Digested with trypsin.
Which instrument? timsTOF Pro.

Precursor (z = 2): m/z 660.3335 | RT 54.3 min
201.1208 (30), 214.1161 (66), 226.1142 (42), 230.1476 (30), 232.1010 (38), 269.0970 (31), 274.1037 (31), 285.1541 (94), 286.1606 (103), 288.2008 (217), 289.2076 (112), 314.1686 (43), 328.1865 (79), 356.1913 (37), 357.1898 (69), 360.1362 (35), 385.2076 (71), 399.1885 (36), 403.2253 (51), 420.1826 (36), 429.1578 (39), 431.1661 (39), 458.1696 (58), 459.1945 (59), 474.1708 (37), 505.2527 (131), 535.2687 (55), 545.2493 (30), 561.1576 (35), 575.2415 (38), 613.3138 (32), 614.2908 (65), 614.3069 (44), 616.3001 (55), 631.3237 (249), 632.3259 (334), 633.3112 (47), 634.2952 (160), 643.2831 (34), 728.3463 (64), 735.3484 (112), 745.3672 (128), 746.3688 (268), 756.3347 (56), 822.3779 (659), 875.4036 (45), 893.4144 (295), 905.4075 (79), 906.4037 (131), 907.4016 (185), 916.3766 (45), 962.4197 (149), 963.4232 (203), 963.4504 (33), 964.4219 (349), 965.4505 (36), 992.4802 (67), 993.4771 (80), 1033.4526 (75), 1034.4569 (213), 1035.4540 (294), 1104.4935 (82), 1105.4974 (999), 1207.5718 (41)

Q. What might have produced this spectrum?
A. IVDVASTEAQMR - confident

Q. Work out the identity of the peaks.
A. 822.38 y(7)+ | 893.41 y(8)+ | 634.30 y(5)+ | 505.25 y(4)+ | 735.35 y(6)+ | 993.48 y(9)+ isotope | 328.19 b(3)+ | 385.21 internal VDVA | 992.48 y(9)+ | 875.40 y(8)-H2O+ | 314.17 internal VDV | 545.25 y(10)-H2O++